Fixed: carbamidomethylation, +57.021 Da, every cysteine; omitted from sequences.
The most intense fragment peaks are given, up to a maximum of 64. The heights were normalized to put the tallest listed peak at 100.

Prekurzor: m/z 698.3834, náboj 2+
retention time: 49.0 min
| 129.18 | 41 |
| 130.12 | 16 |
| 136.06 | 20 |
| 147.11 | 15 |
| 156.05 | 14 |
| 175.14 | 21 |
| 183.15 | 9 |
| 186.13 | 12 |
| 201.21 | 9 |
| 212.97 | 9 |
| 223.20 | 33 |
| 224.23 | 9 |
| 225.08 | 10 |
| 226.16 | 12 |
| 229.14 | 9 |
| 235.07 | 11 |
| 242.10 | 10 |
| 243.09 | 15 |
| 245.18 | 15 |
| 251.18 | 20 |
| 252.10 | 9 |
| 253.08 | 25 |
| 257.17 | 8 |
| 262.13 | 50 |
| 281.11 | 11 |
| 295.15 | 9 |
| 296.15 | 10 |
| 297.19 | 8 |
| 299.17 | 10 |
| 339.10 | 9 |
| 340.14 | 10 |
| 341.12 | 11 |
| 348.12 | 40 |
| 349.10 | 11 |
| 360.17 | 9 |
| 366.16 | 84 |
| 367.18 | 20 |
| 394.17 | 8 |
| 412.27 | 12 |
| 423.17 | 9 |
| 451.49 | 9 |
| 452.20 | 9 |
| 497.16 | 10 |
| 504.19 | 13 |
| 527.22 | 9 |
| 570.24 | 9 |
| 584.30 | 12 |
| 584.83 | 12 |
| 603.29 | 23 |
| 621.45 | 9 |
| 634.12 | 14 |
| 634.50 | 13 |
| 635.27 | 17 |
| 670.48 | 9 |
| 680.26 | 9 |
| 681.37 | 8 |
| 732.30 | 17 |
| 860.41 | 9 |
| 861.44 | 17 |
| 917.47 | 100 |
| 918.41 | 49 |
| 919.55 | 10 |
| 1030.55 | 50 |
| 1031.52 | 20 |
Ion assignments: 175.14 is y(1), 262.13 is y(2), 504.19 is y(4), 603.29 is y(5), 732.30 is y(6), 860.41 is y(7), 917.47 is y(8), 1030.55 is y(9), 584.30 is y(10)²⁺, 229.14 is b(2), 366.16 is b(3), 348.12 is b(3)-H2O, 367.18 is b(3) isotope, 918.41 is y(8) isotope, 1031.52 is y(9) isotope
Peptide matches:
1. LDHLGKEVLESR [confident, 99%]
Molecular formula: C60H102N18O20
Calculated monoisotopic mass: 1394.7518 Da
Precursor mass error: +0.3 ppm
Explained intensity: 46%
Backbone bonds with an ion: 9 of 11
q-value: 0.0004
Protein match: Succinate dehydrogenase flavoprotein subunit (sdhA, P0AC43)
Neutral mass: 1394.752 Da
Residues the ladder does not order: L1-D2, L9-E10

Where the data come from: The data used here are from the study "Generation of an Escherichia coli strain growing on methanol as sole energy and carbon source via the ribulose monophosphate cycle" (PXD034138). Sample organism: Escherichia coli. The sample: material: cells. Protein digestion was performed with trypsin. Mass spectrometer used: Orbitrap Fusion Lumos. Fragment tolerance: 0.5 m/z.